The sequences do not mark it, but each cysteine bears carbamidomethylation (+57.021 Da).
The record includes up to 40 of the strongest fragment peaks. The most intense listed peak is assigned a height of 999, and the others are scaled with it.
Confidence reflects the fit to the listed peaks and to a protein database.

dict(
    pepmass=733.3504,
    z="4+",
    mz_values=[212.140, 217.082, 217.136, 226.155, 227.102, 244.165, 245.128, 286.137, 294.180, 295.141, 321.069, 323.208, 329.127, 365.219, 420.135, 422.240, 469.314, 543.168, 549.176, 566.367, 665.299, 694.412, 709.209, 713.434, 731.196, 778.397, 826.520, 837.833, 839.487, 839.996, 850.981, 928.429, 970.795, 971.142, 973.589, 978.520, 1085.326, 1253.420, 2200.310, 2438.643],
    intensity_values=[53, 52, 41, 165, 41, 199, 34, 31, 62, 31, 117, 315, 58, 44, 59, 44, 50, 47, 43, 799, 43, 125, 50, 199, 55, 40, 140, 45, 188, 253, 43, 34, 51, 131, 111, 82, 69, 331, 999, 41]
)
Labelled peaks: internal FP-CO 217.136, y2-H2O 226.155, y2 244.165, internal FP 245.128, internal PPV 294.180, b2 321.069, internal PPK 323.208, internal CPA 329.127, internal APPV 365.219, b3 420.135, internal PPVAG 422.240, y4 469.314, y5 566.367, y6 713.434, b5 731.196, y7 826.520, y16++ 839.487, y16++ 13C 839.996, y8 973.589, b8 1085.326, b10 1253.420
Best hit: CCVECPPCPAPPVAGPSVFLFPPKPK plus a sodium ion in place of a proton (+21.982 Da), site not determined 0.40

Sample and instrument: Species of origin: Homo sapiens. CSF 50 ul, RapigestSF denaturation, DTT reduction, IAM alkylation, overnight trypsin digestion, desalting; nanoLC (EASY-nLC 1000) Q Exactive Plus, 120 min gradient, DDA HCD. The sample: material: cerebrospinal fluid. The peptides come from proteins digested with trypsin. Fragment m/z values are singly charged equivalents where a charge could be assigned, and as recorded otherwise.